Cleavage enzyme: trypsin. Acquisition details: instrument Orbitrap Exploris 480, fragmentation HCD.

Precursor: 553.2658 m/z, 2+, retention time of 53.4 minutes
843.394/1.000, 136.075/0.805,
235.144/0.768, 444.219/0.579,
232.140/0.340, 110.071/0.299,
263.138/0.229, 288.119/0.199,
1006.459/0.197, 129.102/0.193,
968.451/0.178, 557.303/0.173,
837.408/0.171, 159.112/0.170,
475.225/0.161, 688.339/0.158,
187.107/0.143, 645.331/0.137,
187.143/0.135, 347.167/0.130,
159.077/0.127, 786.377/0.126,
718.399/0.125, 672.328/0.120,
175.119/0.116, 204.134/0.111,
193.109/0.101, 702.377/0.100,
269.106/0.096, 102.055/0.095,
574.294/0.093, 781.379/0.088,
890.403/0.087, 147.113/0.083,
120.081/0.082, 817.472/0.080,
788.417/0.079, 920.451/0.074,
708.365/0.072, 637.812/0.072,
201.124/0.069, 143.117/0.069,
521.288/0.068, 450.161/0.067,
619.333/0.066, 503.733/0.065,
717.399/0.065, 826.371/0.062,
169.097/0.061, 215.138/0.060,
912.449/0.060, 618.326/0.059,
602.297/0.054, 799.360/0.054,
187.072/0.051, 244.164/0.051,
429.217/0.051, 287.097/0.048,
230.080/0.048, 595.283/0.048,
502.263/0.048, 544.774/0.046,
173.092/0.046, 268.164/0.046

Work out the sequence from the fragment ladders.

Given a precursor m/z of 553.2658 and a charge of 2+, the neutral mass equals 1104.517 Da.

y ions read from the C-terminal end; the starting point is water plus a proton (19.018):
y1 175.119: +156.101 = R
y2 232.140: +57.021 = G
y3 347.167: +115.027 = a mass that would fit D
y4 444.219: +97.052 = P
y5 557.303: +113.084 = L/I
y6 672.328: +115.025 = D
y7 786.377: +114.049 = N
y8 843.394: +57.017 = G
y9 1006.459: +163.065 = Y
Step from the last y ion to MH+: 99.07 = V

The steps fix VYGNDLP<gap 115.027>GR, where a mass stands for residues that they leave open. Each L may be isoleucine.

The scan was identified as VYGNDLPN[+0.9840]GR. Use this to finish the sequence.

115.027 Da is N[+0.9840], whose residues add up to 115.027.
Whole peptide: calculated 1104.520 Da, measured 1104.517.

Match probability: 99%
Peak identities: 136.075 [Y immonium] | 175.119 [y1] | 232.140 [y2] | 235.144 [a2] | 263.138 [b2] | 287.097 [internal-GND] | 347.167 [y3] | 444.219 [y4] | 450.161 [internal-YGND] | 503.733 [y9++] | 557.303 [y5] | 672.328 [y6] | 786.377 [y7] | 826.371 [y8-NH3] | 843.394 [y8] | 1006.459 [y9]